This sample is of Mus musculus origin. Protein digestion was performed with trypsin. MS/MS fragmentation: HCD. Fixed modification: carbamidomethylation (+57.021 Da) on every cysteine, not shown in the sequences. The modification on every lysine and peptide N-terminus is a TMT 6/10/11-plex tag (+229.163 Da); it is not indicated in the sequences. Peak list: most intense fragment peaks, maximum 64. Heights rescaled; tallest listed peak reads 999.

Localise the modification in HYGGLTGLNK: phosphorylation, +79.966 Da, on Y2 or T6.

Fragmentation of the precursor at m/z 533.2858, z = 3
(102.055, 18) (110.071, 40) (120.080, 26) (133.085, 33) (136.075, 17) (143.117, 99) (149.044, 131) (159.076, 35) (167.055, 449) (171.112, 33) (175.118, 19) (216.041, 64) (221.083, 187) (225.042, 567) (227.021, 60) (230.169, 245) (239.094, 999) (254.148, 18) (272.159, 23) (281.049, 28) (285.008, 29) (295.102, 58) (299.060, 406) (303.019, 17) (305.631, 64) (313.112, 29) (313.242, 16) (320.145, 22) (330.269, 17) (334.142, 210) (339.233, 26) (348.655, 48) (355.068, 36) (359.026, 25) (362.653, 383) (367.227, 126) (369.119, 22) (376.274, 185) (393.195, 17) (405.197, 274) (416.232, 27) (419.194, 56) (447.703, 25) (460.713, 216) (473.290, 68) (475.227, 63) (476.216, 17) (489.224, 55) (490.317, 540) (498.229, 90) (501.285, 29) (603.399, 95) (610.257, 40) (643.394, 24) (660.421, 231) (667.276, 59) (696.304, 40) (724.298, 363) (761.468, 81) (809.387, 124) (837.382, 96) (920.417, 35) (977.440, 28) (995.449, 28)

Site: Y2. Peptide: HY(ph)GGLTGLNK. Putting the modification on Y2 matches b3 2+ at 334.142, b4 2+ at 362.653 and b4 at 724.298; putting it on T6 does not.

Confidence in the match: 0.99
Peak identities: 490.317 y2; 362.653 b4 2+; 724.298 b4; 230.169 intact tag; 660.421 y4; 460.713 b6-H2O 2+; 334.142 b3 2+; 376.274 y1; 367.227 b1; 809.387 a5; 143.117 GL-CO internal; 837.382 b5; 603.399 y3; 498.229 b7 2+; 761.468 y5; 473.290 y2-NH3; 305.631 b2 2+; 216.041 imm(Y(ph)); 667.276 b3; 419.194 b5 2+; 489.224 b7-H2O 2+; 610.257 b2; 110.071 imm(H); 696.304 a4; 159.076 TG internal; 920.417 b6-H2O; 171.112 GL internal; 977.440 b7-H2O; 995.449 b7; 339.233 a1; 643.394 y4-NH3; 272.159 GLT internal; 254.148 GLT-H2O internal; 136.075 imm(Y)